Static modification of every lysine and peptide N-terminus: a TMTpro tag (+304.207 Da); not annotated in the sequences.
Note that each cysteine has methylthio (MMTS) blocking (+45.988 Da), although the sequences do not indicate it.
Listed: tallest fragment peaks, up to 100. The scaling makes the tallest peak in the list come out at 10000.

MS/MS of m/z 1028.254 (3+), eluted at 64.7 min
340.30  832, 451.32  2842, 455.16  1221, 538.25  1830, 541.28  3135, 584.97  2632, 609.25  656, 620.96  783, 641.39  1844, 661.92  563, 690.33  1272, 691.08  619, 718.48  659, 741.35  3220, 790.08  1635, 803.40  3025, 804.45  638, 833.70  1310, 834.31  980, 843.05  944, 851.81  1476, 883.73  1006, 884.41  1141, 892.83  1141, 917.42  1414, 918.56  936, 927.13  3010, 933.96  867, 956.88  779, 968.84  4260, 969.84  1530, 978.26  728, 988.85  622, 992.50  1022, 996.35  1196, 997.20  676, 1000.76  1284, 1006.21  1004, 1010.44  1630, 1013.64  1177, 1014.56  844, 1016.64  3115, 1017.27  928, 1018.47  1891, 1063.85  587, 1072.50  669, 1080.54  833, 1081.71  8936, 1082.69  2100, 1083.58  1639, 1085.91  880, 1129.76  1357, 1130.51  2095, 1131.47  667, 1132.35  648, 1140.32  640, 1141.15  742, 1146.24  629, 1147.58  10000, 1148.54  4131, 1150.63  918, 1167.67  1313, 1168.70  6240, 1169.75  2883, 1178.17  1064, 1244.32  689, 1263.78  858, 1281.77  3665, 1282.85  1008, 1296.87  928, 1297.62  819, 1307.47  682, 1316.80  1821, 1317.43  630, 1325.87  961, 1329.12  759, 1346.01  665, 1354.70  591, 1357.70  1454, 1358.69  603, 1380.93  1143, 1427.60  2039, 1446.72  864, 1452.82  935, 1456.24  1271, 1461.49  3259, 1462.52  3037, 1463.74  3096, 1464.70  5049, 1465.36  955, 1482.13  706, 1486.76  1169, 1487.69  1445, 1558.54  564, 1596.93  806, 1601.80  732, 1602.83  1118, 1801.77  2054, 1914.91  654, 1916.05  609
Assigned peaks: 451.32 y(1), 541.28 y(4)^2, 584.97 y(5)^2, 641.39 y(6)^2, 690.33 b(3), 741.35 y(8)^2, 790.08 y(9)-H2O^2, 803.40 b(4), 804.45 b(4)+i, 843.05 b(12)-H2O^2, 851.81 b(12)^2, 884.41 y(18)^3, 917.42 b(5), 918.56 b(5)+i, 968.84 y(12)^2, 992.50 b(15)-H2O^2, 1018.47 b(6), 1081.71 y(4), 1082.69 y(4)+i, 1130.51 b(7)-NH3, 1131.47 b(7)-NH3+i, 1147.58 b(7), 1148.54 b(7)+i, 1150.63 y(5)-H2O, 1168.70 y(5), 1169.75 y(5)+i, 1263.78 y(6)-H2O, 1281.77 y(6), 1282.85 y(6)+i, 1316.80 b(18)^2 or y(18)-H2O^2, 1325.87 y(18)^2, 1357.70 b(9), 1358.69 b(9)+i, 1380.93 y(7), 1486.76 b(10), 1596.93 y(9), 1601.80 b(11), 1801.77 b(13), 1914.91 b(14), 1916.05 b(14)+i
Interpretation: QEQINTEPLEDTVLSPTKK (confident, 99%)
Formula: C117[13C]21H231N27[15N]6O44; Monoisotopic mass: 3081.7379 Da; Share of listed intensity explained: 55%; Protein: DNA-directed RNA polymerase I subunit RPA34 (POLR1G, O15446); Residues: 271-289; Organism: Homo sapiens; Measured neutral mass: 3081.740 Da

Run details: Species sampled: Homo sapiens. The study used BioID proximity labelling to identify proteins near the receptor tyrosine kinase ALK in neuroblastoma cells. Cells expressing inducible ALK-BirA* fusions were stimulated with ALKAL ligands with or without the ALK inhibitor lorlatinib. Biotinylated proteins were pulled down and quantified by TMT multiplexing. Experimental condition: strain: neuroblastoma cell line expressing inducible ALK-BirA*; material: cells; extract: streptavidin pull-down of biotinylated proteins. Proteolysis was carried out with trypsin. Mass spectrometer: Orbitrap Fusion Lumos. Fragmentation method: CID. Fragment tolerance: 0.5 m/z.